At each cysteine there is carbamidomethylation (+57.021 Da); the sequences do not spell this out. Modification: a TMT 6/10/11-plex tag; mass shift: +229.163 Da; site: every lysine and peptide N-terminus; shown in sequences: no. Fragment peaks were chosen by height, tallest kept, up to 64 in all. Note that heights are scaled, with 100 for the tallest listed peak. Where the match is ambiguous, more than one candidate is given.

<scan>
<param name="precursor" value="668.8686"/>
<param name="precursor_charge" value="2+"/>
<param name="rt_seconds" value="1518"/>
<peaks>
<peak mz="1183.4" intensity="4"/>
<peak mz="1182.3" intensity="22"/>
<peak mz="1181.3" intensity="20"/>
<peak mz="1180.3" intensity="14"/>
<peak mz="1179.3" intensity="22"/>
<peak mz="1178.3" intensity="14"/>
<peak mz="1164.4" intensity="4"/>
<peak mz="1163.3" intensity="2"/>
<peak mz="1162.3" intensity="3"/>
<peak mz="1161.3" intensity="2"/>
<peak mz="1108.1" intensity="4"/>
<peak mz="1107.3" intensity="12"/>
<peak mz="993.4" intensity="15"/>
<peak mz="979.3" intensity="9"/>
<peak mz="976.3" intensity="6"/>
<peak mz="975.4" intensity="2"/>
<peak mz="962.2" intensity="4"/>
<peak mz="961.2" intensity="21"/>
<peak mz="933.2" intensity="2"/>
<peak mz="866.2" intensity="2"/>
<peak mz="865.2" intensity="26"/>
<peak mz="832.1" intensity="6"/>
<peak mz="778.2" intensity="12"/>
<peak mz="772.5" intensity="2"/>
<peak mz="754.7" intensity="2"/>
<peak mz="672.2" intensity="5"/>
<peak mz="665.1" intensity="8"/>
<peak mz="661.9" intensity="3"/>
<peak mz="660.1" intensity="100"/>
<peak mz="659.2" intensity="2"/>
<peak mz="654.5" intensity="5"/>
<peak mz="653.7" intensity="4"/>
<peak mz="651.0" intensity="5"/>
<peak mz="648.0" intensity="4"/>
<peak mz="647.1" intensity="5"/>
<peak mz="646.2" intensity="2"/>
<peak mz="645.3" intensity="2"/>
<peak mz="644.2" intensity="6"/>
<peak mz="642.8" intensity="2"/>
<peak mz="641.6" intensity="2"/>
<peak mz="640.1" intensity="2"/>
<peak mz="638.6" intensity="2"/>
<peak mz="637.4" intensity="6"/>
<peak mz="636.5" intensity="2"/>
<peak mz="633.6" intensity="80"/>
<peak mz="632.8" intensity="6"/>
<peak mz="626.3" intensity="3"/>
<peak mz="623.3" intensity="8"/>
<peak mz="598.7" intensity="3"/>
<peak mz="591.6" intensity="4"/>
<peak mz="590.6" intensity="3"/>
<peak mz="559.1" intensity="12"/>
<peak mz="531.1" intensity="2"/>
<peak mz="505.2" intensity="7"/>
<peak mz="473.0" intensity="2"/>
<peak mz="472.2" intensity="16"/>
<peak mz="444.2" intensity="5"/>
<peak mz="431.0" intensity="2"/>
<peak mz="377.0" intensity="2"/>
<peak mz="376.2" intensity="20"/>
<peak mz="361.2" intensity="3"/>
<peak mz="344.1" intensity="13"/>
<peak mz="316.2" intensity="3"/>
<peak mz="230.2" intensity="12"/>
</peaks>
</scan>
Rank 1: NQSLCEK (0.50); NQSICEK (0.50)
Neutral mass: 1335.723 Da
Annotated peaks (first sequence): 316.2 [a1] | 344.1 [b1] | 376.2 [y1] | 444.2 [a2] | 472.2 [b2] | 473.0 [b2 isotope] | 505.2 [y2] | 531.1 [a3] | 559.1 [b3] | 644.2 [a4] | 647.1 [y3-H2O] | 660.1 [p-H2O 2+] | 665.1 [y3] | 672.2 [b4] | 778.2 [y4] | 832.1 [b5] | 865.2 [y5] | 866.2 [y5 isotope] | 961.2 [b6] | 962.2 [b6 isotope] | 975.4 [y6-H2O] | 976.3 [y6-NH3] | 993.4 [y6]

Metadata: The biological source of the sample is Mus musculus. The proteins underwent trypsin digestion. Fragmentation: CID. The fragment scans are low resolution (about ±0.5 m/z).